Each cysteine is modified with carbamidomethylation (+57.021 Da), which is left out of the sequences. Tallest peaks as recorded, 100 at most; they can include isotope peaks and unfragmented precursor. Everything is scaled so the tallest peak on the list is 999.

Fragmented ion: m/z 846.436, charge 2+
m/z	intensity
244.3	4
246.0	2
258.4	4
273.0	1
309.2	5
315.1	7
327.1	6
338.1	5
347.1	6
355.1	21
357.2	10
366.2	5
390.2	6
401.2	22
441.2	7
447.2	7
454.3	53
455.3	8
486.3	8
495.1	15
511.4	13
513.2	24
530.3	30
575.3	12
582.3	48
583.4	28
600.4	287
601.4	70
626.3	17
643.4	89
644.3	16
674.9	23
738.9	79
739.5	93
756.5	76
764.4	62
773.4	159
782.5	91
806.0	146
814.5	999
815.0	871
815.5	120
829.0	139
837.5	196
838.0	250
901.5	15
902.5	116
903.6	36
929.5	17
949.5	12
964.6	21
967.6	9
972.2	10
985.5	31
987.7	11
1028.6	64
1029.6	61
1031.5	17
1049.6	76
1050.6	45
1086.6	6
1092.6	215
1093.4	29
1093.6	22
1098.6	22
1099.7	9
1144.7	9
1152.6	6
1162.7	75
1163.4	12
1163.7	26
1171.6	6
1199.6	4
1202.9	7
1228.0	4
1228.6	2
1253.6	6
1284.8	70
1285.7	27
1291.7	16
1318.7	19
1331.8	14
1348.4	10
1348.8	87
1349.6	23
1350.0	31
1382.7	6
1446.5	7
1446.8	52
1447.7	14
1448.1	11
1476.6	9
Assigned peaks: y5+ 600.4 | y7+ +SK 815.5 | y8+ +S 902.5 | y9+ +M(+15.99) 1049.6 | y10+ +L 1162.7 | y12+ +GE 1348.8 | y12++ 674.9 | y13++ +K 738.9 | b4+ 401.2 | b5+ +E 530.3 | b6+ +L 643.4 | b9+ +M(+15.99)SS 964.6 | b10+ +K 1092.6 | b13+ +PQE 1446.8 | b5-NH3+ 513.2 | b7-NH3+ 773.4 | prec-H2O++ 837.5 | y5+ 13C 601.4 | b6+ 13C 644.3 | y8+ 13C 903.6 | y9+ 13C 1050.6 | y12+ 13C 1349.6 | b13+ 13C 1447.7
Call: TNKGELM(+15.99)SSKPQEVK
Confidence in the match: 99%
PTMs: oxidation on M7; Intensity explained: 34%; Observed mass: 1690.857 Da

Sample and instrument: The sample was obtained from Acidithiobacillus caldus. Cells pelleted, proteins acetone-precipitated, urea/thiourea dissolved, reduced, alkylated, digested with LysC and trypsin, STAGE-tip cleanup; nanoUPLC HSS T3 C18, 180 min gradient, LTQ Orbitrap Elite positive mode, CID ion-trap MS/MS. Protease used: trypsin. MS instrument: LTQ Orbitrap Elite. Fragment tolerance: 0.5 m/z.